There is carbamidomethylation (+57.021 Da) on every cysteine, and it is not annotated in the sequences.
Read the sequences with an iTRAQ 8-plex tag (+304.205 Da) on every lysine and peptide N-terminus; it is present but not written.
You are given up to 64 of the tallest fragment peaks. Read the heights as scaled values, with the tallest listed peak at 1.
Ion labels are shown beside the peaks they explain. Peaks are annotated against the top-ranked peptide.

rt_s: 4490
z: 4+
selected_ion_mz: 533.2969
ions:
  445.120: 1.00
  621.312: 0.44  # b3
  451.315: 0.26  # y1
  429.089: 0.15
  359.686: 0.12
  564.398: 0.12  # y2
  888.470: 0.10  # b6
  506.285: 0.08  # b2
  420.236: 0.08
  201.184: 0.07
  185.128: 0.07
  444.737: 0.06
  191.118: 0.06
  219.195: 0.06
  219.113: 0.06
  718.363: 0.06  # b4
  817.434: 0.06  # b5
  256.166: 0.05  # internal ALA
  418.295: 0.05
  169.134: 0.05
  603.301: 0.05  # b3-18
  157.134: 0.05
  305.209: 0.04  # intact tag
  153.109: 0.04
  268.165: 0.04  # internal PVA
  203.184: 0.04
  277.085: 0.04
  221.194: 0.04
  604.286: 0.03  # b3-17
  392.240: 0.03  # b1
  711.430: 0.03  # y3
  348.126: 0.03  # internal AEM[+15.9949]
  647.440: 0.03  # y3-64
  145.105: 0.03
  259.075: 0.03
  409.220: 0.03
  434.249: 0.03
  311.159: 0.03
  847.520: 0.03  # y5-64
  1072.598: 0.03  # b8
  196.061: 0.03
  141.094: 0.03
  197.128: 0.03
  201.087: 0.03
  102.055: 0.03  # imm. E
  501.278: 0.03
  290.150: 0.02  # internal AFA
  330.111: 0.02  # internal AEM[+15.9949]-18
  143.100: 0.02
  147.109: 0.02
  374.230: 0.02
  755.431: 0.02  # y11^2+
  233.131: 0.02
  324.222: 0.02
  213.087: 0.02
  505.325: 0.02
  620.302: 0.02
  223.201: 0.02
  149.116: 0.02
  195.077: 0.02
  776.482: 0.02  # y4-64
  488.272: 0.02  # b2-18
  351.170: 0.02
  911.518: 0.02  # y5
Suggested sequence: SNDPVALAFAEM[+15.9949]LK (strong) / SNDPVAFALAEM[+15.9949]LK (very weak)
PTMs: oxidation on M12; Molecular formula: C81[13C]14H156N22[15N]2O28S; Calculated monoisotopic mass: 2129.1652 Da; Matched intensity: 39%; Protein: Tropomodulin-2 (Tmod2, P70566); Location: 238-251; Residues whose order the peaks leave open: L7-A8, A10-E11

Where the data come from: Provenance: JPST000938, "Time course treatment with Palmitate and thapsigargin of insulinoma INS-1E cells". The sample originates from Rattus rattus. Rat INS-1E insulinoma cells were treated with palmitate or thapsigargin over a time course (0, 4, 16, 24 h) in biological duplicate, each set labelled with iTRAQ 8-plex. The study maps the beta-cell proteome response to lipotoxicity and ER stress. The sample: material: INS-1E insulinoma cells; strain: INS-1E. Digestion enzyme: trypsin. Which instrument and fragmentation? LTQ Orbitrap Velos and HCD.